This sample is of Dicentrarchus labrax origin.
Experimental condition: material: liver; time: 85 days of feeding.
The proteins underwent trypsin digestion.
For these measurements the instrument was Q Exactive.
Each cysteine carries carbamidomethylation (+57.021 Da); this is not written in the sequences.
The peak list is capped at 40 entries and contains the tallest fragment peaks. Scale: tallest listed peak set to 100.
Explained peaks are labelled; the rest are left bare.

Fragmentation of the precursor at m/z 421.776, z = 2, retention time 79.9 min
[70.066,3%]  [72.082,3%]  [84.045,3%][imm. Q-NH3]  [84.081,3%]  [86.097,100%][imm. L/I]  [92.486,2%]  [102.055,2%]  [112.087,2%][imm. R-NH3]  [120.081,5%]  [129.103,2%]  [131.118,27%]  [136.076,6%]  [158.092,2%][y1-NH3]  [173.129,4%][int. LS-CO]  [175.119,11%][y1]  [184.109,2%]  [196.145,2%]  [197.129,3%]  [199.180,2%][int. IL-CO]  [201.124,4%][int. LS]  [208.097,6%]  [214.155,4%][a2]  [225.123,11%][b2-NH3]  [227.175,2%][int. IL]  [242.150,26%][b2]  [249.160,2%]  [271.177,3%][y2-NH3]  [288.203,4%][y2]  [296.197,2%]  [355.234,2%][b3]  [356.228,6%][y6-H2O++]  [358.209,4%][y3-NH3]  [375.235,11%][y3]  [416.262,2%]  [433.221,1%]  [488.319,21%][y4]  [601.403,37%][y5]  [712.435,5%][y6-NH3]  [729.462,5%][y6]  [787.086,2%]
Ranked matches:
- LQILSLR, probability 99%
PTMs: none
Monoisotopic mass: 841.5385 Da
Share of listed intensity explained: 78%
Cleavages seen: 6 of 6
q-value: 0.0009
Protein: Disease resistance R13L4/SHOC-2-like LRR domain-containing protein (rsu1, A0A8C4GDI7)
Protein's organism: Dicentrarchus labrax
Observed mass: 841.537 Da